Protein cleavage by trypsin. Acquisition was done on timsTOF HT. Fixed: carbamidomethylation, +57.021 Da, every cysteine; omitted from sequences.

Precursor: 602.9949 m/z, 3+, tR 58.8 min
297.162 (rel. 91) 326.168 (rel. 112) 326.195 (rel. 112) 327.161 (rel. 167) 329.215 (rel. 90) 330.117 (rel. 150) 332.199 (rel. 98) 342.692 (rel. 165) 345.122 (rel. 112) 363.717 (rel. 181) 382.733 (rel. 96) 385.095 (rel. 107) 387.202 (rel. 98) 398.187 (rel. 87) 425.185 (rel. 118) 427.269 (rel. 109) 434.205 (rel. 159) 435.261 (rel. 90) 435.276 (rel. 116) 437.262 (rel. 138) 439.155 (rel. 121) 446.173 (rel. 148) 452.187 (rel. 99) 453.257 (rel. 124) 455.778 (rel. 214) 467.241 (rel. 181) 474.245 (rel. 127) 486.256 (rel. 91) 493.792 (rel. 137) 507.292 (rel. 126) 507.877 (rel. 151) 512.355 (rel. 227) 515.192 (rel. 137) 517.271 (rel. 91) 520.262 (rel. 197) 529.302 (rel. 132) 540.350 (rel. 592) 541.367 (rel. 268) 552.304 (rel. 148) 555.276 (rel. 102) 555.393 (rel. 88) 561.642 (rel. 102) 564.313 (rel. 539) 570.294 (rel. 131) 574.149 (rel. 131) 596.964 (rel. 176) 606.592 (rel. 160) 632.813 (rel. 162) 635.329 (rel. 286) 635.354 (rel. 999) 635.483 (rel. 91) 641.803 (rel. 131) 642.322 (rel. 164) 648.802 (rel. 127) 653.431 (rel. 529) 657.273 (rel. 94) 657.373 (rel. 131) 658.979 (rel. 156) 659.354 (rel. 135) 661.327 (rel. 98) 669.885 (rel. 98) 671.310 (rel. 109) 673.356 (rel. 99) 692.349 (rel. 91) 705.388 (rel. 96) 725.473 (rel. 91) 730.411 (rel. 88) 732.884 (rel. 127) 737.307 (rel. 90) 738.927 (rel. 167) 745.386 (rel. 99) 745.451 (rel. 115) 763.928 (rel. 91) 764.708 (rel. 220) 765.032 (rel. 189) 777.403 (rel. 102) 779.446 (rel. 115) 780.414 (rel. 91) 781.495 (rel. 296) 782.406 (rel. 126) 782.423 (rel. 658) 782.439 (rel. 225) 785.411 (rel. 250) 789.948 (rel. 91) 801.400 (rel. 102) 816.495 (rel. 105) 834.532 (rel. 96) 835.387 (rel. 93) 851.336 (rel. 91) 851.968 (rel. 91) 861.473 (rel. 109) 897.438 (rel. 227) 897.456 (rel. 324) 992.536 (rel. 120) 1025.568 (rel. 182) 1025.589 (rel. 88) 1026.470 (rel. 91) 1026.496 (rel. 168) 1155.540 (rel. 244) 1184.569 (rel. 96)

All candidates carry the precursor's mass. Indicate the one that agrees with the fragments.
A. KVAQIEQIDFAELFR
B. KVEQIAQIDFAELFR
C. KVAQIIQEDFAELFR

Select C (KVAQIIQEDFAELFR). b and y ions that find a matching peak: 9 for A, 7 for B and 12 for C.

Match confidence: almost certain
Ion assignments: {"435.276": "y3", "564.313": "y4", "635.354": "y5", "782.423": "y6", "897.438": "y7", "1026.496": "y8", "427.269": "b4", "540.350": "b5", "653.431": "b6", "781.495": "b7", "455.778": "b8++", "1025.568": "b9", "382.733": "b7-NH3++", "512.355": "a5"}